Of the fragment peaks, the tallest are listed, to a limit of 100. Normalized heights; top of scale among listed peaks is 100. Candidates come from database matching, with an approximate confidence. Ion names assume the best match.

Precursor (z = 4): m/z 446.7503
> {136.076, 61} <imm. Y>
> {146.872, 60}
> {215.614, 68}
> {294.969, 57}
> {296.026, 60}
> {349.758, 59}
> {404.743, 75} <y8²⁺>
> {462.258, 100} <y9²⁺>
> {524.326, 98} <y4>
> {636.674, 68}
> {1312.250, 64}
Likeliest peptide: TVKGQYAIDGAGVHLVR
P(correct): 60%

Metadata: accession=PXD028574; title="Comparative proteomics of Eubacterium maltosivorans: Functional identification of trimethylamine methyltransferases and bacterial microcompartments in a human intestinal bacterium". Biological source: Eubacterium maltosivorans. Cell pellets were sonicated, reduced (DTT), denatured (urea), alkylated (acrylamide), cleaned up by PAC on speedbeads, trypsin-digested overnight; peptides analysed by nanoLC-MS/MS on an Orbitrap Exploris 480. Experimental condition: material: cells; medium: basal medium with 2.5 g/L peptone and 2.5 g/L yeast extract; time: late exponential phase. Protein cleavage by trypsin. The measurements used Orbitrap Exploris 480 as the mass spectrometer and HCD for fragmentation.